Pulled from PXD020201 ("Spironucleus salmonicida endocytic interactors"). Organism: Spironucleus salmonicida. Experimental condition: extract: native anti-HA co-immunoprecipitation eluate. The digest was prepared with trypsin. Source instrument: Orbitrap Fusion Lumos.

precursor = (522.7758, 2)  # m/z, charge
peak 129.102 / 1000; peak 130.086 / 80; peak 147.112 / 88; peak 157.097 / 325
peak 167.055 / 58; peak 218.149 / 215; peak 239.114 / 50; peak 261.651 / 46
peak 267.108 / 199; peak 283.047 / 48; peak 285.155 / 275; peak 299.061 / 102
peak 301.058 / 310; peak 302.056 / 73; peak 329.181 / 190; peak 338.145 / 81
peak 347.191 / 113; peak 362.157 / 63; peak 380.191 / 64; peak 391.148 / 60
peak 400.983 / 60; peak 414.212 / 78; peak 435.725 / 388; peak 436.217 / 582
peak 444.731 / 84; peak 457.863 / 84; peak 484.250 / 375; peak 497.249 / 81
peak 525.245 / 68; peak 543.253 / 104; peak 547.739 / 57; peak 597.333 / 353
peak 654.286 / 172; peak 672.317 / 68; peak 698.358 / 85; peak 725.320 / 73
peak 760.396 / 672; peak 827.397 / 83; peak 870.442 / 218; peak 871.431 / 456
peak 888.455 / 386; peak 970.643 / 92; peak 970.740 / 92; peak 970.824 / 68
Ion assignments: 129.102 a2, 130.086 y1-NH3, 147.112 y1, 157.097 b2, 218.149 y2, 239.114 internal-HE-CO, 267.108 internal-HE, 285.155 b3, 329.181 y3-H2O, 338.145 internal-HEA, 347.191 y3, 380.191 internal-LHE, 414.212 internal-YLH, 435.725 y7-H2O²⁺, 436.217 y7-NH3²⁺, 444.731 y7²⁺, 484.250 y4, 543.253 internal-YLHE, 597.333 y5, 698.358 b6, 760.396 y6, 827.397 b7, 870.442 y7-H2O, 871.431 y7-NH3, 888.455 y7
Suggested sequence: GVQYLHEAK
Probability: 99%
Modifications: none; Calculated mass: 1043.5400 Da; Share of listed intensity explained: 80%; Backbone bonds with an ion: 7 of 8; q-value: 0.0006; Species: Spironucleus salmonicida; Order not fixed by the main ion series: G1-V2